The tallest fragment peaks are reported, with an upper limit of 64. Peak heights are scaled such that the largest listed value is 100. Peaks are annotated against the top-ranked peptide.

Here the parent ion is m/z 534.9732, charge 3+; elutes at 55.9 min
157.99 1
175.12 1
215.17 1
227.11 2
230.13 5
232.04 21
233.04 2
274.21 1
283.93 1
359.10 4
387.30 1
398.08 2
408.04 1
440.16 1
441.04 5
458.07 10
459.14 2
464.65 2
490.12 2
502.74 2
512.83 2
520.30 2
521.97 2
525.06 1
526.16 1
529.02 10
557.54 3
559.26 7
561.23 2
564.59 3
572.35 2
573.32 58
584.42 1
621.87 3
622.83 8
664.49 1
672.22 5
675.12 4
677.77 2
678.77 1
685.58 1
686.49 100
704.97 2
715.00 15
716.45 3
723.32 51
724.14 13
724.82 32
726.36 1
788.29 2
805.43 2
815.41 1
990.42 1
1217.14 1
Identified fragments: 232.04 -> y2 +GR; 458.07 -> y4 +PE; 815.41 -> y5 +K[TMT6plex]; 464.65 -> y6(2+) +L; 557.54 -> y8(2+) +AN; 622.83 -> y9(2+) +M; 359.10 -> b1 +[TMT6plex]-E; 490.12 -> b2 +M; 675.12 -> b4 +AN; 788.29 -> b5 +L; 573.32 -> b6(2+) +K[TMT6plex]; 621.87 -> b7(2+) +P; 686.49 -> b8(2+) +E; 715.00 -> b9(2+) +G; 441.04 -> y4-NH3; 529.02 -> p-H2O(3+); 459.14 -> y4+i
Sequences that fit: {"[TMT6plex]-EMANLK[TMT6plex]PEGR": "99%"}
Mods: a TMT 6/10/11-plex tag on the N-terminus and a TMT 6/10/11-plex tag on K6
Formula: C63[13C]8H121N17[15N]2O20S
Calculated monoisotopic mass: 1601.8965 Da
Mass error: +0.8 ppm
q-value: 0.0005
Source protein: Rab3 GTPase-activating protein catalytic subunit (Rab3gap1, Q80UJ7)
Species: Mus musculus
Precursor neutral mass: 1601.898 Da
Order taken from the database: A3-N4

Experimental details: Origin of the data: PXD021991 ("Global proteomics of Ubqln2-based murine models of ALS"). Species listed for the study: Homo sapiens and Mus musculus. Experimental condition: material: hippocampus; tmt channels: Ubqln2 knockout and wild type littermates mixed; method: TMT10-plex SPS-MS3, Orbitrap Fusion; fraction: 8. Digested with trypsin. Note that fragmentation was by CID. Fragment tolerance: 0.5 m/z.